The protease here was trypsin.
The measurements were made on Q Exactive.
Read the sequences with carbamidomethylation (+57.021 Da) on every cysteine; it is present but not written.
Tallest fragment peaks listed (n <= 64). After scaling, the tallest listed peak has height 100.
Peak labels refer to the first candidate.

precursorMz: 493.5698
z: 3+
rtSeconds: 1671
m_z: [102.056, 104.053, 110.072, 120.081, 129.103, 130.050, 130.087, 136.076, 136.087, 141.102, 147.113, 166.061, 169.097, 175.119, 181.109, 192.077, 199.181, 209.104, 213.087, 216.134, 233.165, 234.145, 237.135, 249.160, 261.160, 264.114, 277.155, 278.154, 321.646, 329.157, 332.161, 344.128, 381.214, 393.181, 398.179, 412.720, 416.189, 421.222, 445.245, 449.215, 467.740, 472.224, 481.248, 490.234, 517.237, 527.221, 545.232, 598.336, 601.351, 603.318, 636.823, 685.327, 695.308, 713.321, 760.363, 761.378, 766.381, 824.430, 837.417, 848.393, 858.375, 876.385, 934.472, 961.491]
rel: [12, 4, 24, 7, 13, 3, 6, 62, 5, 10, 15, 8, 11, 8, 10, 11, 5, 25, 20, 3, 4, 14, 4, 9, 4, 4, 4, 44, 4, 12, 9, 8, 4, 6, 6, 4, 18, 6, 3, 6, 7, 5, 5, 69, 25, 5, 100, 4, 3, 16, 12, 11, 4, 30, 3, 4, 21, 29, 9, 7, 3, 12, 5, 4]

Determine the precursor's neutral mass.
Neutral mass = 3 × (m/z − 1.00728) = 1477.688 Da.

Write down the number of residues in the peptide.
Residues: 13.

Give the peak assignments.
147.11: y1
278.15: y2
393.18: y3
490.23: y4
603.32: y5
766.38: y6
837.42: y7
934.47: y8
467.74: y8(2+)
329.16: b3
416.19: b4
545.23: b5
321.65: b6(2+)
713.32: b7
876.39: b8
129.10: y1-H2O
130.09: y1-NH3
472.22: y4-H2O
398.18: b4-H2O
527.22: b5-H2O
264.11: b5-H2O(2+)
695.31: b7-H2O
858.38: b8-H2O
517.24: a5
685.33: a7
848.39: a8
141.10: internal PA-CO
169.10: internal PA
213.09: internal PD
249.16: internal YL-CO
277.16: internal YL
332.16: internal PAY
344.13: internal PDM
445.25: internal PAYL
102.06: E immonium
104.05: M immonium
136.08: Y immonium

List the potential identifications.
{"RGDSEPAYLPDMK": "99%"}

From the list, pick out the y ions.
y1, y2, y3, y4, y5, y6, y7 and y8.